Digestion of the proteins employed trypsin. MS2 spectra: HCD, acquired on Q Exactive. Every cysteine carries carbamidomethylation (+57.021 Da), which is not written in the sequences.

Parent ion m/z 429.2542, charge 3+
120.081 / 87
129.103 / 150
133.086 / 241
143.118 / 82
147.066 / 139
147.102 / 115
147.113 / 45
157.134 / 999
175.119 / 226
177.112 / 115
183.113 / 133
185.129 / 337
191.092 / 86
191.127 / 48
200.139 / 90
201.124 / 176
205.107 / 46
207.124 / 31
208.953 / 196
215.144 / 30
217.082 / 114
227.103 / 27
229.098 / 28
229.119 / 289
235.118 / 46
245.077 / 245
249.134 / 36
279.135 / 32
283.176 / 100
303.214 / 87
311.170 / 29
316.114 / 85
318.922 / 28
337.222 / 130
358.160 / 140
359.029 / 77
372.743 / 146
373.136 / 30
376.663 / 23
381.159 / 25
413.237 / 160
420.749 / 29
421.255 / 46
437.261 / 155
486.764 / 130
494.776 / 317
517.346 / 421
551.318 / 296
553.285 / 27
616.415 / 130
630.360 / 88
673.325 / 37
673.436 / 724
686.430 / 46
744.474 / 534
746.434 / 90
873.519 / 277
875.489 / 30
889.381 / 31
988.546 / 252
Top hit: AILDEAGVTIKR
Confidence: very high
Error: +0.5 ppm | Explained intensity: 73% | Cleavages seen: 9 of 11
Peaks accounted for: 175.119 = y1, 303.214 = y2, 517.346 = y4, 616.415 = y5, 673.436 = y6, 337.222 = y6 2+, 744.474 = y7, 372.743 = y7 2+, 873.519 = y8, 437.261 = y8 2+, 988.546 = y9, 494.776 = y9 2+, 551.318 = y10 2+, 185.129 = b2, 413.237 = b4, 200.139 = y3-NH3 2+, 157.134 = a2, 183.113 = internal-VT-H2O, 201.124 = internal-VT, 217.082 = internal-DE-CO, 229.119 = internal-LD, 245.077 = internal-DE, 316.114 = internal-DEA, 358.160 = internal-LDE, 373.136 = internal-DEAG